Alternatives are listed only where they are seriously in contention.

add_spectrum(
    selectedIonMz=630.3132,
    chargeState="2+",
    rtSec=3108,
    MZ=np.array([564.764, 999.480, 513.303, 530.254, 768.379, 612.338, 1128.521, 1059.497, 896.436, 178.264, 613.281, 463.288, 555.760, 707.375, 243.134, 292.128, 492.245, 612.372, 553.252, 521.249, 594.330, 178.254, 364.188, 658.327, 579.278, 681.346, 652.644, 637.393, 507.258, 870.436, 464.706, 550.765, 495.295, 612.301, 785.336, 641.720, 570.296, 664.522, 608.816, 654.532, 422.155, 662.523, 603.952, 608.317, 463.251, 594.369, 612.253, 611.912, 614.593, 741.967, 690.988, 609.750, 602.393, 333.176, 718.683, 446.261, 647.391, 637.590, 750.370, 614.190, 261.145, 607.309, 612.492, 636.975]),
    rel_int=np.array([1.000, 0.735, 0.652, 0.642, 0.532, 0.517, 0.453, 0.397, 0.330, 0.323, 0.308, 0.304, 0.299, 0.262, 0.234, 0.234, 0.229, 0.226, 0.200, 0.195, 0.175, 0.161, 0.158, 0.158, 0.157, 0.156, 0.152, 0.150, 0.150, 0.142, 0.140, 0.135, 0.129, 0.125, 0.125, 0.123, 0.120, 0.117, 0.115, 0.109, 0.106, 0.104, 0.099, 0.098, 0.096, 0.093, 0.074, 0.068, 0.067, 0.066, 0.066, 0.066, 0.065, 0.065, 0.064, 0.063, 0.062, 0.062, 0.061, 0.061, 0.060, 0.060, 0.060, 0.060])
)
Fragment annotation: y_2-H2O (243.13), y_2 (261.15), int. YQ (292.13), b_3 (364.19), int. YEE (422.16), b_4 (492.25), int. YQSK (507.26), y_8-H2O^2 (521.25), y_8^2 (530.25), y_4 (553.25), b_9-H2O^2 (555.76), b_9^2 (564.76), b_5 (579.28), y_5 (681.35), b_6 (707.38), y_6-H2O (750.37), y_6 (768.38), b_7 (870.44), y_7 (896.44), b_8 (999.48), y_8 (1059.50), b_9 (1128.52)
Assignment: SLYQSKYEEL [0.99]
Modifications: none | Formula: C57H86N12O20 | Calculated mass: 1258.6081 Da | Cleavages seen: 8 of 9 | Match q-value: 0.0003 | Species: Homo sapiens | Observed mass: 1258.612 Da | Residues the ladder does not order: S1-L2

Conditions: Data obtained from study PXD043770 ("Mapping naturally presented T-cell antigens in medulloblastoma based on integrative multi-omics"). The sample analysed here came from Homo sapiens. Tissue lysed in CHAPS buffer; HLA-I (W6/32) and HLA-II (Tü39/L243) immunoaffinity purification, TFA elution, ultrafiltration; some ZipTip C18 desalted, others direct injection; label-free DDA on Orbitrap Fusion Lumos. Conditions of this sample: material: brain tumor tissue; clinical group: medulloblastoma; extract: HLA class I immunoprecipitation (W6/32). The peptides were measured without protease digestion. Data were collected with CID fragmentation on Orbitrap Fusion Lumos.